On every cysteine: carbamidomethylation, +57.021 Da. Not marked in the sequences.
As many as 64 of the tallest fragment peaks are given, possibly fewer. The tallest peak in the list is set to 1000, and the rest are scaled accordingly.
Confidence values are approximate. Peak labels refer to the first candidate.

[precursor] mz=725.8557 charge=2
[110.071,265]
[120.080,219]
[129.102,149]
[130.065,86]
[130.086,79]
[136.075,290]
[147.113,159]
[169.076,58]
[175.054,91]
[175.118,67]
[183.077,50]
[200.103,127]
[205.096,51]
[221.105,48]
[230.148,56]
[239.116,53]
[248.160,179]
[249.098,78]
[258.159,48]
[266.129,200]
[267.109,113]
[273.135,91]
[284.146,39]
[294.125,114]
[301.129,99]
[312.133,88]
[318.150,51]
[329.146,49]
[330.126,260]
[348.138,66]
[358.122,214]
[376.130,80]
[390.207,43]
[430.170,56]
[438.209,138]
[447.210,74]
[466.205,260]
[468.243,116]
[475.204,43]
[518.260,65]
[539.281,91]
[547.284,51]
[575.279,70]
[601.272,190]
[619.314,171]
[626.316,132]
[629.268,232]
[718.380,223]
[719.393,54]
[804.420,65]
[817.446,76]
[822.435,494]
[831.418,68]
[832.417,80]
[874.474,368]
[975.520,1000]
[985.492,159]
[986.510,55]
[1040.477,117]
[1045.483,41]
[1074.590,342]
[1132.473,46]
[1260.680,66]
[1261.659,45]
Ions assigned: {"y_1": 175.118, "y_4": 390.207, "y_5": 518.260, "y_6": 619.314, "y_7": 718.380, "y_8": 817.446, "y_9": 874.474, "y_10": 975.520, "y_11": 1074.590, "y_12": 1260.680}
Potential peptides:
* (+43.01)-M(+15.99)WVTGVVTQGASR, 0.99
Mods: carbamylation on the N-terminus and oxidation on M1
Calculated mass: 1449.7034 Da
Precursor mass error: -4.5 ppm
Backbone bonds with an ion: 10 of 12
From protein: Lactadherin (MFGE8, Q08431)
Location: 136-148
Order not fixed by the main ion series: G10-S12
Looks chimeric with: AQEHYPVSAGYTK, charge 2, m/z 725.86; its peaks: y_1 147.113, b_2 200.103, y_2 248.160, b_3 329.146, b_4 466.205, y_4 468.243, y_5 539.281, y_6 626.316, b_5 629.268, y_8 822.435, y_9 985.492, b_10 1040.477

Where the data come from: Species sampled: Homo sapiens. Protease used: trypsin. Precursor fragmentation: HCD.